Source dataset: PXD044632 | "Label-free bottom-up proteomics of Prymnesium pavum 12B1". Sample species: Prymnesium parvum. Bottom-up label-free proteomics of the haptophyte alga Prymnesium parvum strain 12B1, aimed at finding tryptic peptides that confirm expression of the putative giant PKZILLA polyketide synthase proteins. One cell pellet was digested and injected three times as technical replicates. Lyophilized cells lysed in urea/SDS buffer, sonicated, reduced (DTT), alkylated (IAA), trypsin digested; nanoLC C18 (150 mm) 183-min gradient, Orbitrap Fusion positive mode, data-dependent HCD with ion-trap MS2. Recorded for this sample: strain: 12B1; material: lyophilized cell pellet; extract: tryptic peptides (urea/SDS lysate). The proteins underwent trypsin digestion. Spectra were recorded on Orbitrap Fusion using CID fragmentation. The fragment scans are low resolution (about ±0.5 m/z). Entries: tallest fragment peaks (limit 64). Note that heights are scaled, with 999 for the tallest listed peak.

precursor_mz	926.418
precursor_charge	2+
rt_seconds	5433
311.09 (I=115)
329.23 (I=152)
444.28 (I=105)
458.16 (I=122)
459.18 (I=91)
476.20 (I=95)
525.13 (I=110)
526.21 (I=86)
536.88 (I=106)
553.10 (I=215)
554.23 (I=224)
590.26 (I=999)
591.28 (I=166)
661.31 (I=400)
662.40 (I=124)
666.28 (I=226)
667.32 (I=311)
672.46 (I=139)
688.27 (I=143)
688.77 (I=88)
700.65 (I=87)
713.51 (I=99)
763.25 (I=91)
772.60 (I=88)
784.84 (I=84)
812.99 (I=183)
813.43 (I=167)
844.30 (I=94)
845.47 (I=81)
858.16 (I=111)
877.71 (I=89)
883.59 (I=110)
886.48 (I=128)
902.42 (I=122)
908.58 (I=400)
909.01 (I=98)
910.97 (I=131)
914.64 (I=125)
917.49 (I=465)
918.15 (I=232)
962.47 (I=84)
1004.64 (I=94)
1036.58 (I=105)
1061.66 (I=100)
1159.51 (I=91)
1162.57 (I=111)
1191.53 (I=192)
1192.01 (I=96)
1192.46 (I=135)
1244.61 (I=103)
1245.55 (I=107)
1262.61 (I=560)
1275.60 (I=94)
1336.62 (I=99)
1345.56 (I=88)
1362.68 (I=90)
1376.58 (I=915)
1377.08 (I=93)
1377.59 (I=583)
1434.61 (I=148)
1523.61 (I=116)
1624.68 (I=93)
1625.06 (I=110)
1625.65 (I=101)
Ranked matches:
- VQTFPDC[+57.0215]ETIAPWC[+57.0215]K (99%)
Mods: carbamidomethylation on C7 and carbamidomethylation on C14 | Intensity explained: 45% | Backbone bonds with an ion: 6 of 14 | From protein: Uncharacterized protein (AB1Y20_002485, A0AB34JAR8) | Residues: 406-420 | Organism: Prymnesium parvum | Order not fixed by the main ion series: V1-Q2, P5-D6, C7-I10, P12-K15
Peak assignments: 590.26 [y4] | 1376.58 [y11] | 1262.61 [b11] | 917.49 [parent-H2O²⁺] | 661.31 [y5] | 1191.53 [b10] | 812.99 [y13²⁺] | 591.28 [y4 isotope] | 329.23 [b3] | 688.27 [b6] | 662.40 [y5 isotope] | 458.16 [b4-H2O] | 1523.61 [y12] | 311.09 [b3-H2O] | 1245.55 [b11-NH3] | 1244.61 [b11-H2O] | 476.20 [b4] | 1624.68 [y13] | 688.77 [y11²⁺]